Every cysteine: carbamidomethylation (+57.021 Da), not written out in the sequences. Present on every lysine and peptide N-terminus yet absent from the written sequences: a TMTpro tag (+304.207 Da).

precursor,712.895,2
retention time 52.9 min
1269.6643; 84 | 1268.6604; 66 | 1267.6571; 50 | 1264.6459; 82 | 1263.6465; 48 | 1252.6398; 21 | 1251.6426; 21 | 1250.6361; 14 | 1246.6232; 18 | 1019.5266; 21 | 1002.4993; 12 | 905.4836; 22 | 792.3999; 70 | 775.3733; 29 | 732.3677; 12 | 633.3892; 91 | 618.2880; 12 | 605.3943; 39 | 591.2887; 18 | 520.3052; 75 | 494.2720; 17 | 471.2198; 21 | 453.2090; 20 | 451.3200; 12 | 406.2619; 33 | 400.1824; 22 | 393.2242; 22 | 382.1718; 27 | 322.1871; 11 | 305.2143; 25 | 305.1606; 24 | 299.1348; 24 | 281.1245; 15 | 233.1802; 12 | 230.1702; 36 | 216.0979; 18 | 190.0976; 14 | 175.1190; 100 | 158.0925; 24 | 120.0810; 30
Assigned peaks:
175.1190,y1
322.1871,y2
393.2242,y3
494.2720,y4
792.3999,y7
905.4836,y8
1019.5266,y9
406.2619,b1
520.3052,b2
633.3892,b3
158.0925,y1-NH3
305.1606,y2-NH3
591.2887,y5-NH3
775.3733,y7-NH3
1002.4993,y9-NH3
605.3943,a3
216.0979,int(NT)
281.1245,int(PSN-H2O)
299.1348,int(PSN)
400.1824,int(PSNT)
471.2198,int(PSNTA)
618.2880,int(PSNTAF)
120.0810,immonium F
305.2143,intact tag
Plausible peptides:
1. TNLPSNTAFR | 0.99
Mods: only the fixed ones
Formula: C56[13C]7H102N16[15N]2O19
Monoisotopic mass: 1423.7744 Da
Bonds covered: 7 of 9
Stretches of unproven order: P4-N6

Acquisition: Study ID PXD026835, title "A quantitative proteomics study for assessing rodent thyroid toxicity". Sample origin: Rattus norvegicus. Conditions of this sample: strain: Wistar (RjHan:WI), male; material: liver; fraction: 2. For digestion, trypsin was used. Mass spectrometer: Q Exactive HF. Fragmentation method: HCD.